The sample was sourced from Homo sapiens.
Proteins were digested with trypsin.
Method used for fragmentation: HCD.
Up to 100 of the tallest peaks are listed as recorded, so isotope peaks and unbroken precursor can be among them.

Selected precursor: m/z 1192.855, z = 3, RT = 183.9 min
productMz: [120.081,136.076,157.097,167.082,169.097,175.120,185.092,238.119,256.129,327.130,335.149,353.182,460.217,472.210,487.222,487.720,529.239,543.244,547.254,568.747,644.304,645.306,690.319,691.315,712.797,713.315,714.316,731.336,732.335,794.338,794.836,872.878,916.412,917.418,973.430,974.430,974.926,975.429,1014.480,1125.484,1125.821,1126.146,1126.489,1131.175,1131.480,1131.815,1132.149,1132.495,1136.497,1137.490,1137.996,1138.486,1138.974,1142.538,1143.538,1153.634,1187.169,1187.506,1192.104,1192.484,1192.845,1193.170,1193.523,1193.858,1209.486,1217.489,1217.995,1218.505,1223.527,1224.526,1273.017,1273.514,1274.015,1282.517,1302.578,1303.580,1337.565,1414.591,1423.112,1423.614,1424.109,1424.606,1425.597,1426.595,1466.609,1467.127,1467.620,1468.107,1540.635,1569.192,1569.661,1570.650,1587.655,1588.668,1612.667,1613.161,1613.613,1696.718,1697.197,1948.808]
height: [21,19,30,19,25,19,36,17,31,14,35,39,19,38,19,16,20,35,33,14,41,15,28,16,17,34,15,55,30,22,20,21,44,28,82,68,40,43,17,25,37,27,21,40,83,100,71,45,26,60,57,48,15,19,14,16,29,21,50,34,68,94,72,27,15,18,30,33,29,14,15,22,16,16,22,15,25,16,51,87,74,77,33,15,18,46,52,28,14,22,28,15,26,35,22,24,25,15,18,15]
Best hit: PSPASGFSPSVQC[+57.0215]PNDGFGVYSNSYGPEFAHC[+57.0215]R at M+1 - high
Calculated monoisotopic mass: 3574.5307 Da; Bond coverage: 19 of 32; Protein's organism: Homo sapiens; Neutral mass: 3575.543 Da (M+1 peak)
Annotation: immonium F at 120.081, immonium Y at 136.076, a2 at 157.097, b2-H2O at 167.082, PA internal at 169.097, y1 at 175.120, b2 at 185.092, SPA-H2O internal at 238.119, SPA internal at 256.129, PND internal at 327.130, y2 at 335.149, b4 at 353.182, PASGF internal at 460.217, y3 at 472.210, y8²⁺ at 487.222, y8²⁺ isotope at 487.720, y4 at 543.244, PASGFS internal at 547.254, y9²⁺ at 568.747, b7 at 644.304, b7 isotope at 645.306, y5 at 690.319, y12²⁺ at 712.797, b8-H2O at 713.315, b8-H2O isotope at 714.316, b8 at 731.336, b8 isotope at 732.335, y13²⁺ at 794.338, y13²⁺ isotope at 794.836, y7 at 916.412, y7 isotope at 917.418, y8 at 973.430, y8 isotope at 974.430, y8 2nd isotope at 975.429, b11 at 1014.480, y9 at 1136.497, y20²⁺ at 1137.490, y20²⁺ isotope at 1137.996, b12 at 1142.538, b12 isotope at 1143.538, y21²⁺ at 1217.489, y21²⁺ isotope at 1217.995, y21²⁺ 2nd isotope at 1218.505, y10 at 1223.527, y10 isotope at 1224.526, y22-NH3²⁺ at 1273.017, y22-NH3²⁺ isotope at 1273.514, y22-NH3²⁺ 2nd isotope at 1274.015, b13 at 1302.578, b13 isotope at 1303.580, y11 at 1337.565, y25-NH3²⁺ at 1414.591, y25²⁺ at 1423.112, y25²⁺ isotope at 1423.614, y25²⁺ 2nd isotope at 1424.109, y25²⁺ 3rd isotope at 1424.606, y26²⁺ at 1466.609, y13-H2O at 1569.661, y13 at 1587.655, y13 isotope at 1588.668